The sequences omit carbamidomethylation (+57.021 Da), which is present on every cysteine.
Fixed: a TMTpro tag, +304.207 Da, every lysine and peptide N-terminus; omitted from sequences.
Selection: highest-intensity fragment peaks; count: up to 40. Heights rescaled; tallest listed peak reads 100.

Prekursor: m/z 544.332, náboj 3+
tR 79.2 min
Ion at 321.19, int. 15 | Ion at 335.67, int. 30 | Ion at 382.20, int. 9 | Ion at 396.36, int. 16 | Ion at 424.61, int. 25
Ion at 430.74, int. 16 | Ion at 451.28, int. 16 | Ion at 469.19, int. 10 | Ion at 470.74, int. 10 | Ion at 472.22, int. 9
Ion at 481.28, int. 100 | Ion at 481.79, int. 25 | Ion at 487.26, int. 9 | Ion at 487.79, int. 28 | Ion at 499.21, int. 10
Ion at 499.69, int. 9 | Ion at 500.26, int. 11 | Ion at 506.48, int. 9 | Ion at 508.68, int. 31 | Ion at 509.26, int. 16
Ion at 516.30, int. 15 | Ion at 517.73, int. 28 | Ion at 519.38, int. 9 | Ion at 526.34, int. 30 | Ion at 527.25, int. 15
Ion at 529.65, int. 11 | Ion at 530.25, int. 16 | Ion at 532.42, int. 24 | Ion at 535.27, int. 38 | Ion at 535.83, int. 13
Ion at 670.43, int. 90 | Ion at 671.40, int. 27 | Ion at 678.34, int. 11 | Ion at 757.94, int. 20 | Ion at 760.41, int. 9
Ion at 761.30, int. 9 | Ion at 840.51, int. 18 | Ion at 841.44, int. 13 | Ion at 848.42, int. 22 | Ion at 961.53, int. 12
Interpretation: TSQGIGIPLATIR (strong)
Mods: only the fixed ones | Molecular formula: C66[13C]7H128N18[15N]2O21 | Calculated monoisotopic mass: 1629.9738 Da | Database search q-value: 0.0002 | From protein: Redox-sensitive transcriptional activator SoxR (KY5_2537, A0A291Q7S7) | Precursor neutral mass: 1629.974 Da | Residues the ladder does not order: T1-G4, P8-R13
Peak annotations:
mz,ion
481.28,b7²⁺
670.43,y6
335.67,y6²⁺
671.40,y6 13C
848.42,b6
840.51,y8
961.53,b7
678.34,b4

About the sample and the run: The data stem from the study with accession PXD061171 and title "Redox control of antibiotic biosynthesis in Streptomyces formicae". Material from Streptomyces formicae was analysed. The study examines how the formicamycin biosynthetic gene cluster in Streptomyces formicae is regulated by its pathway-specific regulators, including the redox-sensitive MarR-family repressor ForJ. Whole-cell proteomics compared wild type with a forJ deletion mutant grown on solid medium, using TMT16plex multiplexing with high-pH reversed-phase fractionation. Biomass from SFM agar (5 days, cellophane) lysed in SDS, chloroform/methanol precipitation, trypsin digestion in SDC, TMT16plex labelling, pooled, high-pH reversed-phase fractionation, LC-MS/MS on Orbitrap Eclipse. Conditions of this sample: material: whole-cell biomass; medium: SFM agar; time: 5 days growth. The proteins had been digested by trypsin. Instrument and fragmentation method: Orbitrap Eclipse, CID. Fragment masses are of low resolution, good to about 0.5 m/z.